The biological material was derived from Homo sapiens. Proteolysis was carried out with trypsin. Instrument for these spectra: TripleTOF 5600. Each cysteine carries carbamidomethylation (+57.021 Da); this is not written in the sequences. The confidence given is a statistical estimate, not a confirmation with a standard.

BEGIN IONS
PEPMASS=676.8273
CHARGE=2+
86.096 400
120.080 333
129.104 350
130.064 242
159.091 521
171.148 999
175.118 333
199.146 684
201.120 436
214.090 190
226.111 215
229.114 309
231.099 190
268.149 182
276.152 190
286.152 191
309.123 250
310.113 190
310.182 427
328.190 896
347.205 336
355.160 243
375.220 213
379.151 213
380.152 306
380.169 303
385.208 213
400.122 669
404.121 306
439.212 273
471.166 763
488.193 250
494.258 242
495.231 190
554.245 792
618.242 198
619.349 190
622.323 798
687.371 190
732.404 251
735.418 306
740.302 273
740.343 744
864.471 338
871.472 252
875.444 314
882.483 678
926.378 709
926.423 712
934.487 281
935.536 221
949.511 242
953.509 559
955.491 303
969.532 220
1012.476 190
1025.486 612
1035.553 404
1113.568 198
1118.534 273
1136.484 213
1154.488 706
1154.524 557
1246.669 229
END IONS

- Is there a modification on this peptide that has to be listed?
  Yes, record cyclisation to pyroglutamate on the N-terminus.

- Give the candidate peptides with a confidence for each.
  1. (-17.03)-QQCAFIQFATR - very strong

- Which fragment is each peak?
  - y5, 622.323
- b4, 471.166
- y7, 882.483
- b3, 400.122
- y8, 953.509
- Imm-L/I, 86.096
- y7-H2O, 864.471
- y3, 347.205
- Imm-F, 120.080
- y1, 175.118
- y6, 735.418
- b5, 618.242
- y9, 1113.568

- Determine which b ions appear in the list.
  b3, b4 and b5.

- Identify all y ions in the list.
  y1, y3, y5, y6, y7, y8 and y9.